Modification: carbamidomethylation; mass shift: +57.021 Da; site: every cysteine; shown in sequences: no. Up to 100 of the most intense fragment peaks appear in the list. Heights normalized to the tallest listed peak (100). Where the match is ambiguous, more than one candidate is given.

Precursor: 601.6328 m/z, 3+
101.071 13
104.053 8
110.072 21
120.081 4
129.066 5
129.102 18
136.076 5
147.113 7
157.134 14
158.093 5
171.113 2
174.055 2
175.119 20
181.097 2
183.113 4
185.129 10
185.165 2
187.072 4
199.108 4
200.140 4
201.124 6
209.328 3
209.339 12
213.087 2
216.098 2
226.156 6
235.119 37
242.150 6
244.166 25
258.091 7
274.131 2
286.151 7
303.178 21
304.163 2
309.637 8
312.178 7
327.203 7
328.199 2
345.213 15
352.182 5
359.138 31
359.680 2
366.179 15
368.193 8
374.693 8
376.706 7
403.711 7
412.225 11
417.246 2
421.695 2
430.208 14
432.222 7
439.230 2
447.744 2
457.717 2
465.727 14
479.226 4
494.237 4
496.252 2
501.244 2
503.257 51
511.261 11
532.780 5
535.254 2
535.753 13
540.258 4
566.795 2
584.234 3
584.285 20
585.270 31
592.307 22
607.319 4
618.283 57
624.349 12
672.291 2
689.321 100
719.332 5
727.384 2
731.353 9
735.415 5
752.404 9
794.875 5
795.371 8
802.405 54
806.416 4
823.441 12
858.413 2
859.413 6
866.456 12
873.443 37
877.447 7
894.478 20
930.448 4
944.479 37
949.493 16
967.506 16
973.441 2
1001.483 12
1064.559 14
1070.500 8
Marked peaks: 101.071 [immonium Q], 157.134 [int(AI-CO)], 158.093 [y1-NH3], 175.119 [y1], 183.113 [int(SL-H2O)], 185.129 [int(AI)], 187.072 [int(AD)], 201.124 [int(SL)], 242.150 [int(LQ)], 286.151 [y2-NH3], 303.178 [y2], 309.637 [b5++], 327.203 [int(AAIA)], 366.179 [b6++], 421.695 [b7-NH3++], 430.208 [b7++], 432.222 [y3], 465.727 [b8++], 501.244 [b9++], 503.257 [y4], 618.283 [y5], 672.291 [y6-NH3], 689.321 [y6], 731.353 [b6], 802.405 [y7], 859.413 [b7], 873.443 [y8], 930.448 [b8], 944.479 [y9], 1001.483 [b9]
Matches:
* [Carbamyl]-KQCASLQAAIADAEQR: 99%
Modifications: carbamylation on the N-terminus
Mass error: +1.4 ppm
Backbone bonds with an ion: 11 of 15
From protein: Keratin, type II cytoskeletal 6C (KRT6C, P48668)
Position in protein: 400-415
Taxon: Homo sapiens

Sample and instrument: Sample source (organism): Homo sapiens. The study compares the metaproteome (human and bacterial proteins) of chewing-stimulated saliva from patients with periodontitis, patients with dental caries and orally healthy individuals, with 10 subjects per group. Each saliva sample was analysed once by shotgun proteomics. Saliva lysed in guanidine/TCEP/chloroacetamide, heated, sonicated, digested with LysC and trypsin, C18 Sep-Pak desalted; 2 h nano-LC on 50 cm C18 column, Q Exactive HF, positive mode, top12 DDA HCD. Conditions of this sample: material: stimulated saliva; extract: LysC and trypsin digest; method: nano-LC C18 reversed phase, Q Exactive HF, top12 DDA HCD. Proteins were digested with trypsin. The data were collected using HCD fragmentation.